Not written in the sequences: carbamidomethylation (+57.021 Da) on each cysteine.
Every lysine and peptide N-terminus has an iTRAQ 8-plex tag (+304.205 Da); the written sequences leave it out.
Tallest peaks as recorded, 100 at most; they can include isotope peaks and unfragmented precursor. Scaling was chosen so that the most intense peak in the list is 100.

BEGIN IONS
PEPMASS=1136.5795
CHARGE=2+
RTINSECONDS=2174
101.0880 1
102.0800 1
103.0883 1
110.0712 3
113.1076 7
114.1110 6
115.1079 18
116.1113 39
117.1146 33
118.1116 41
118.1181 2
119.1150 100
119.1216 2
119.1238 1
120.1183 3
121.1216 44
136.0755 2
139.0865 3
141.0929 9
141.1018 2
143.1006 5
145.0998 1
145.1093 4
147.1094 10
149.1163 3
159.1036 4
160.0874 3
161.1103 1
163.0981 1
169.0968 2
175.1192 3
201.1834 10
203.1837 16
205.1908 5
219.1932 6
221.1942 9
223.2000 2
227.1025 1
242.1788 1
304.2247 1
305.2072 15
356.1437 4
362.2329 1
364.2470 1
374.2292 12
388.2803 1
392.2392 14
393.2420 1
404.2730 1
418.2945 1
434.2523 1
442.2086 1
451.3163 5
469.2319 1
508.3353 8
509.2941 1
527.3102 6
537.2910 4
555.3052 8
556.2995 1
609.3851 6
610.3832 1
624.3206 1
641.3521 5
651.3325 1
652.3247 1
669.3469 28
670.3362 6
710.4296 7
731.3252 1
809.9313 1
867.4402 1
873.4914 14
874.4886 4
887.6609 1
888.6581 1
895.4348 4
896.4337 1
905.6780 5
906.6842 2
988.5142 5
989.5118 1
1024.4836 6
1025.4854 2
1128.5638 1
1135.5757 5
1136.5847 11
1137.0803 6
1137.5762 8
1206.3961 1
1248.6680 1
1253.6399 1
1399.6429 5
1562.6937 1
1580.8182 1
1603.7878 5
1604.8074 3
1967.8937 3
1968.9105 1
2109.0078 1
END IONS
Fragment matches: 113.11 reporter ion, 114.11 reporter ion, 115.11 reporter ion, 116.11 reporter ion, 117.11 reporter ion, 118.11 reporter ion, 118.12 reporter ion, 119.12 reporter ion, 119.12 reporter ion, 120.12 reporter ion, 121.12 reporter ion, 136.08 imm Y, 227.10 int(PE), 356.14 int(PEE), 364.25 a1, 392.24 b1, 393.24 b1 13C, 451.32 y1, 508.34 y2, 527.31 a2, 537.29 b2-H2O, 555.31 b2, 609.39 y3, 610.38 y3 13C, 641.35 a3, 651.33 b3-H2O, 652.32 b3-NH3, 669.35 b3, 710.43 y4, 867.44 a5, 873.49 y5, 874.49 y5 13C, 895.43 b5, 896.43 b5 13C, 988.51 y6, 989.51 y6 13C, 1024.48 b6, 1025.49 b6 13C, 1248.67 y8, 1399.64 b9, 1562.69 b10, 1603.79 y11
Suggested sequence: SYNPEELFDYTTGK
Conf.: 0.99
Mods: only the fixed ones | Chemical formula: C89[13C]14H154N22[15N]2O33 | Calculated monoisotopic mass: 2271.1521 Da | Share of listed intensity explained: 68% | Cleavages seen: 11 of 13 | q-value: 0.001 | Species: Microcystis aeruginosa | Measured neutral mass: 2271.144 Da | Order taken from the database: P4-E5, L7-F8

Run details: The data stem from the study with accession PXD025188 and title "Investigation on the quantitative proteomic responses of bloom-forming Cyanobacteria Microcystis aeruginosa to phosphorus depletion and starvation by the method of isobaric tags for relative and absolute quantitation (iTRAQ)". The biological material was derived from Microcystis aeruginosa. Sample conditions: strain: FACHB-905; material: cells; medium: BG-11 with varied phosphorus; time: 7 days; mixed conditions: phosphorus 5.4 mg/L (2 replicates), 0.054 mg/L (3 replicates), 0 mg/L (3 replicates); fraction: SCX fraction 10. Enzymatic digestion was performed using trypsin. Mass spectrometer Q Exactive HF, fragmentation HCD.